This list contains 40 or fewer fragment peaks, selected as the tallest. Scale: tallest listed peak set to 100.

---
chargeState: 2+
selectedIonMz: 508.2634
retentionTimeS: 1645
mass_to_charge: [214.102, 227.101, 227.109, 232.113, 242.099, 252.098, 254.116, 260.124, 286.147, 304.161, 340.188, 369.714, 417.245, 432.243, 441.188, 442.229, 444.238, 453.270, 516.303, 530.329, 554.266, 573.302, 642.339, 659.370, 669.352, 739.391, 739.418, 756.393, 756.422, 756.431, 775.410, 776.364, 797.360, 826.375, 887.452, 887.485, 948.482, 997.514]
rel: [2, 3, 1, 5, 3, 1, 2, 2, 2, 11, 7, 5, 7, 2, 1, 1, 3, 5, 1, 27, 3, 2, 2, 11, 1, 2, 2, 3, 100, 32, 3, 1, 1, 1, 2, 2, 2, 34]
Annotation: {"304.161": "y2 +ER", "417.245": "y3 +I", "530.329": "y4 +L", "659.370": "y5 +E", "756.422": "y6 +P", "444.238": "y7 2+ +M", "286.147": "y2-H2O", "642.339": "y5-NH3", "739.391": "y6-NH3", "369.714": "y6-H2O 2+", "242.099": "b2-H2O", "232.113": "a2", "227.101": "int PE", "340.188": "int PEL", "453.270": "int PELI"}
Peptide: QMPELIER - 0.99
Modified residues: none | Formula: C43H74N12O14S | Error: -4.5 ppm | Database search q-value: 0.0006 | Protein's organism: Caulobacter vibrioides | Precursor neutral mass: 1014.512 Da | Order not shown by the fragments: E7-R8

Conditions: The sample analysed here came from Caulobacter vibrioides NA1000. The protein sample was treated with trypsin for digestion. What were the spectra measured on? timsTOF Pro.